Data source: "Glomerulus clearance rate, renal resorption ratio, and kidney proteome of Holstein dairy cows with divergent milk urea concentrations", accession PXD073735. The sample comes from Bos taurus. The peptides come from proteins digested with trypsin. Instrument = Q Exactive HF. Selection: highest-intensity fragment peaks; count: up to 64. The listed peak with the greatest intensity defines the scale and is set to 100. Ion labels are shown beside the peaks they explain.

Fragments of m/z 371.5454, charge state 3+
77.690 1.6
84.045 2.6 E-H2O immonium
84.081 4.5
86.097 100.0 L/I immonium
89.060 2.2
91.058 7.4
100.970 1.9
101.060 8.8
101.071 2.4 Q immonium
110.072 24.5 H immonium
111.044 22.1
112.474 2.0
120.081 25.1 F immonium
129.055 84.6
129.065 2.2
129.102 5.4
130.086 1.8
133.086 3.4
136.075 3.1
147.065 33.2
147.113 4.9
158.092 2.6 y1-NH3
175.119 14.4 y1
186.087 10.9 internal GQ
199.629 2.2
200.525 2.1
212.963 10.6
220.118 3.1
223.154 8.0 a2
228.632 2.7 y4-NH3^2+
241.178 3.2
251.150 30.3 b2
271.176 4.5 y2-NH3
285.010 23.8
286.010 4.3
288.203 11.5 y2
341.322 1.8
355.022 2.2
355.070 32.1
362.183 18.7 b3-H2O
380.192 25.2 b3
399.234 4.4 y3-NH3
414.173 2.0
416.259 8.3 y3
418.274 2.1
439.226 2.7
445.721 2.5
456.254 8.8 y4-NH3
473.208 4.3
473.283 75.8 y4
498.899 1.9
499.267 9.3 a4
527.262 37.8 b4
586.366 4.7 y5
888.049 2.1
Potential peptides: {"HLEFLGQLR": "99%"}
PTMs: none | Chemical formula: C51H81N15O13 | Error: +0.5 ppm | Matched intensity: 60% | Backbone bonds with an ion: 7 of 8 | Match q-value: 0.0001